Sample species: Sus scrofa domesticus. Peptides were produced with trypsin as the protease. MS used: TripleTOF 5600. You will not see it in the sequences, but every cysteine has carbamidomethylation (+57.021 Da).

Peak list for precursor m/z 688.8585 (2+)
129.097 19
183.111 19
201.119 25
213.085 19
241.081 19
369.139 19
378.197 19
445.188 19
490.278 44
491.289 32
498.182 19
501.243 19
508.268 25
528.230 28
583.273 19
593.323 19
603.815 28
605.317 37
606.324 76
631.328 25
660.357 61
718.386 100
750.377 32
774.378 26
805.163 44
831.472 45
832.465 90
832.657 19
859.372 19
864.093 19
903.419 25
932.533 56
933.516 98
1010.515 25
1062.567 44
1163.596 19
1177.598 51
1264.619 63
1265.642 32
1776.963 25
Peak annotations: y4 (490.278) | y5 +D (605.317) | y6 +L (718.386) | y7 +L (831.472) | y8 +T (932.533) | b4 (445.188) | b2-H2O (183.111) | b5-H2O (528.230)
Peptide: LSDETLLDIMAR (prob. 0.90)
Modified residues: none | Elemental formula: C58H101N15O21S | Monoisotopic mass: 1375.7017 Da | Precursor mass error: +0.5 ppm | Intensity explained: 24% | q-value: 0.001 | Measured neutral mass: 1375.702 Da | Stretches of unproven order: L1-E4, I9-R12